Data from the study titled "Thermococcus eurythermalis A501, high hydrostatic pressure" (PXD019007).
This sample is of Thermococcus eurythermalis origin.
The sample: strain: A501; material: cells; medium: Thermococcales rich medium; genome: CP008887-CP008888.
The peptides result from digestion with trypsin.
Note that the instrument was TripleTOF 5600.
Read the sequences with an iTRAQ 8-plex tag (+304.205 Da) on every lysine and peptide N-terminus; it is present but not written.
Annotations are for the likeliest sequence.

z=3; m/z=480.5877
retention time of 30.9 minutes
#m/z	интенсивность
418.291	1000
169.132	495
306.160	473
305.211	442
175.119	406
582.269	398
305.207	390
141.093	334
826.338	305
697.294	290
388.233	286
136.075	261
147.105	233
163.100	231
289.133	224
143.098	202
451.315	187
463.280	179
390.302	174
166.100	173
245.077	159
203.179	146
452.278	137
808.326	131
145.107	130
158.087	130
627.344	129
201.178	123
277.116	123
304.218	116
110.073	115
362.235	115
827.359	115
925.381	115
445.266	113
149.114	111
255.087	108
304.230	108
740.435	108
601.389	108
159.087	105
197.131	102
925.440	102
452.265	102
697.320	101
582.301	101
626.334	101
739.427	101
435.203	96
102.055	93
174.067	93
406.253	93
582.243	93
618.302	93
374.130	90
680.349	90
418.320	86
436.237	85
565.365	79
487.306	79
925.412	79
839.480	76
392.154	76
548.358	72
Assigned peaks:
| m/z | ion |
|---|---|
| 175.119 | y1 +R |
| 306.160 | y2 +M |
| 435.203 | y3 +E |
| 582.269 | y4 +F |
| 697.294 | y5 +D |
| 826.338 | y6 +E |
| 925.412 | y7 +V |
| 418.291 | b1 +I |
| 289.133 | y2-17 |
| 808.326 | y6-18 |
| 390.302 | a1 |
| 102.055 | immonium E |
| 305.211 | intact tag |
Ranked matches:
1. IPVEDFEMR, probability 99%
Modifications: only the fixed ones
Chemical formula: C57[13C]7H102N15[15N]O19S
Share of listed intensity explained: 36%
Cleavages seen: 8 of 8
Observed mass: 1438.741 Da